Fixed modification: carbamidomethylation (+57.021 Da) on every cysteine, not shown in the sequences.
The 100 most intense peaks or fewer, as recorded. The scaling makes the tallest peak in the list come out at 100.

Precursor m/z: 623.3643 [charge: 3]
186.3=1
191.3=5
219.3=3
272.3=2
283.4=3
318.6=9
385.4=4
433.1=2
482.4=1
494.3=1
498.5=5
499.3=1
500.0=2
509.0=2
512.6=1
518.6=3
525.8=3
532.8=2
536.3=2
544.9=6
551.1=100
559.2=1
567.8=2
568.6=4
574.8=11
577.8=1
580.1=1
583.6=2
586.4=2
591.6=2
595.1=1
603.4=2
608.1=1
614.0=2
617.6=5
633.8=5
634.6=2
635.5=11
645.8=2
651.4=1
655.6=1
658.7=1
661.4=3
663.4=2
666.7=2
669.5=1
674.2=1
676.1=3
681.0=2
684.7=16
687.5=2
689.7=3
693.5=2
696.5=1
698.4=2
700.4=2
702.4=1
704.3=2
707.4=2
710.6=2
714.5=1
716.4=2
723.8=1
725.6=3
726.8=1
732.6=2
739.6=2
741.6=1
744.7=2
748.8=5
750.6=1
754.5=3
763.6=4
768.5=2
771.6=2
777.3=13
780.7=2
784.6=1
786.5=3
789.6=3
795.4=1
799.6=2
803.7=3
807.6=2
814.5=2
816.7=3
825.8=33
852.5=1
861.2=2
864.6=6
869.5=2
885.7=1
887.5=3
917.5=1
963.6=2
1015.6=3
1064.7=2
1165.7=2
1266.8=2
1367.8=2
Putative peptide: FAPGKTTTTVTKHILPR (confidence 0.99)
Formula: C85H142N24O23; Precursor mass error: +1.7 ppm; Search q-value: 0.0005; From protein: LIM domain-binding protein 3 isoform X1 (LDB3, A0A6J0ULN4); Residues: 555-571; Taxon: Pogona vitticeps
Peaks accounted for:
385.4 → y(3)
498.5 → y(4)
635.5 → y(5)
318.6 → y(5)++
763.6 → y(6)
864.6 → y(7)
963.6 → y(8)
1064.7 → y(9)
1165.7 → y(10)
583.6 → y(10)++
1266.8 → y(11)
684.7 → y(12)++
748.8 → y(13)++
777.3 → y(14)++
825.8 → y(15)++
551.1 → y(15)+++
219.3 → b(2)
739.6 → y(13)-H2O++
816.7 → y(15)-H2O++
786.5 → b(8)-H2O
887.5 → b(9)-H2O
499.3 → y(4) isotope

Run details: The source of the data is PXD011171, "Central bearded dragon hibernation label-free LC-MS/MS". The sample comes from Pogona vitticeps. Digested with trypsin. The peptides were measured on Orbitrap Fusion Lumos. Fragments were measured at unit resolution, so match them within 0.5 m/z.